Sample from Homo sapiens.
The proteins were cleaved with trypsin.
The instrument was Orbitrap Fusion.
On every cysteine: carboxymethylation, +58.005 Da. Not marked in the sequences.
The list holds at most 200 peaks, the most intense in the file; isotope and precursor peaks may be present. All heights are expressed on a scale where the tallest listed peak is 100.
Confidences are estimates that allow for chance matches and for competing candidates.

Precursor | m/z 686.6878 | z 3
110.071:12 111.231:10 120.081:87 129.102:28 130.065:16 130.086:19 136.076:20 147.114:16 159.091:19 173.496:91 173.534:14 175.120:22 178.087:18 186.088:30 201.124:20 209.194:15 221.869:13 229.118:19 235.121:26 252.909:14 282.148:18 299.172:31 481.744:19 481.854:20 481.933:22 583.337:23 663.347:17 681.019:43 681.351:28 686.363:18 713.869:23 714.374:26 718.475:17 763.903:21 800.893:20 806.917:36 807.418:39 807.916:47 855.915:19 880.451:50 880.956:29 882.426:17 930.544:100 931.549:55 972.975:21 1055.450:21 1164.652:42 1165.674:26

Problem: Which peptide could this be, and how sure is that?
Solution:
* QGIFSVTCPHPDIFLVAR, probability 0.99

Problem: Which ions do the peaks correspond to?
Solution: 110.07 is Imm-H | 120.08 is Imm-F | 175.12 is y1 | 186.09 is b2 | 201.12 is internal VT | 229.12 is internal DI | 235.12 is internal PH | 282.15 is b3-NH3 | 299.17 is b3 | 663.35 is y11²⁺ | 681.02 is prec-NH3³⁺ | 681.35 is prec-NH3³⁺ iso1 | 713.87 is y12²⁺ | 714.37 is y12²⁺ iso1 | 718.48 is y6 | 800.89 is b14²⁺ | 806.92 is y14²⁺ | 807.42 is y14²⁺ iso1 | 807.92 is y14²⁺ iso2 | 880.45 is y15²⁺ | 880.96 is y15²⁺ iso1 | 930.54 is y8 | 931.55 is y8 iso1 | 1164.65 is y10

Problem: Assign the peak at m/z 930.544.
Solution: The identity of the m/z 930.544 peak is y8: the last 8 residues (PDIFLVAR), charge 1+.